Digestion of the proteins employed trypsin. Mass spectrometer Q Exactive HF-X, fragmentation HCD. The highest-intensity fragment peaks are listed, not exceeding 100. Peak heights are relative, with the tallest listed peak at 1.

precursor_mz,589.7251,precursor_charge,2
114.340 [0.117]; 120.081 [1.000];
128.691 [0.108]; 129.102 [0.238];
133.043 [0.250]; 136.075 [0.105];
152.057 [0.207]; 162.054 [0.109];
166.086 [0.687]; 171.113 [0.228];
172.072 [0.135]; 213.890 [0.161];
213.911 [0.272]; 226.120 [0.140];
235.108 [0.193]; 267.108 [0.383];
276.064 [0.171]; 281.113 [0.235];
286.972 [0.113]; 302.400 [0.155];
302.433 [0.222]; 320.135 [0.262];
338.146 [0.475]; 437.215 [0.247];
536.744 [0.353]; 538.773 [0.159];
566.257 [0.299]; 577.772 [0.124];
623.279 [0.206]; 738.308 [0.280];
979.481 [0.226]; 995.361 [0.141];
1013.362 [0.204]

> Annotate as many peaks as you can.
y1 (166.086) | y2 (281.113) | b2 (267.108) | b3 (338.146) | b4 (437.215) | b5 (566.257) | b6 (623.279) | b7 (738.308) | b9 (1013.362) | b3-H2O (320.135) | b9-H2O (995.361) | AV internal (171.113) | DC[Carbamidomethyl] internal (276.064) | immonium F (120.081) | immonium C(cam) (133.043)

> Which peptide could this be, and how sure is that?
1. EHAVEGDC[Carbamidomethyl]DF | very strong

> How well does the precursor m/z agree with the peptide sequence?
Calculation gives m/z 589.7246, hence an error of +0.9 ppm.

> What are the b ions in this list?
b2, b3, b4, b5, b6, b7 and b9.

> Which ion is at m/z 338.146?
m/z 338.146 = b3; the first 3 residues (EHA), charge 1+.